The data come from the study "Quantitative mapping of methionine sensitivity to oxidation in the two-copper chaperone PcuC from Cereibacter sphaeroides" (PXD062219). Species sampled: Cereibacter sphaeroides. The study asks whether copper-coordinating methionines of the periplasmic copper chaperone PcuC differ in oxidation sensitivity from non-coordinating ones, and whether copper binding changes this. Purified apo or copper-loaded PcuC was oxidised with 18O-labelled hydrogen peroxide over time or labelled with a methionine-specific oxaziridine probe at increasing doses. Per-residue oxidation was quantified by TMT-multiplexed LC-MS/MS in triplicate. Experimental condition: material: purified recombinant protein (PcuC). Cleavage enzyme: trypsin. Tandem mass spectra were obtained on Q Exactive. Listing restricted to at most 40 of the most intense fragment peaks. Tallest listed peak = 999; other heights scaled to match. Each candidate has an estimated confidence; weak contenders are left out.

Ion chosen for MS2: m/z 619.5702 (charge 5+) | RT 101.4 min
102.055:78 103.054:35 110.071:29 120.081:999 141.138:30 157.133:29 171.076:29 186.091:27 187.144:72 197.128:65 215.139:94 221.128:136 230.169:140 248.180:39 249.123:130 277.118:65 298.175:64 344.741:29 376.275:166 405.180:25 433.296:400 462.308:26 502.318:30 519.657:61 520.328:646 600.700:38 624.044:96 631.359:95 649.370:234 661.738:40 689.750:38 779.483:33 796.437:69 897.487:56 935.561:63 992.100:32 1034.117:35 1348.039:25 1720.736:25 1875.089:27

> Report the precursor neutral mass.
First m/z − 1.00728, then × 5: 3092.815 Da.

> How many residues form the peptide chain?
Residue count: 20.

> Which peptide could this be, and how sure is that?
[TMT6plex]-TK[TMT6plex]PLK[TMT6plex]EGDEIALTLTFESGK[TMT6plex] (99%)

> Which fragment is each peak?
* 120.081 = immonium F
* 520.328 = y3
* 433.296 = y2
* 649.370 = y4
* 376.275 = y1
* 230.169 = intact tag
* 221.128 = int(TF-CO)
* 249.123 = int(TF)
* 624.044 = b11+++
* 631.359 = y4-H2O
* 215.139 = int(LT)
* 102.055 = immonium E
* 187.144 = int(LT-CO)
* 796.437 = y5
* 277.118 = int(FE)
* 197.128 = int(LT-H2O)
* 935.561 = b11++
* 519.657 = b8+++
* 897.487 = y6
* 661.738 = b12+++
* 1034.117 = b13-NH3++
* 992.100 = b12++
* 502.318 = y3-H2O
* 344.741 = b2++
* 462.308 = b6+++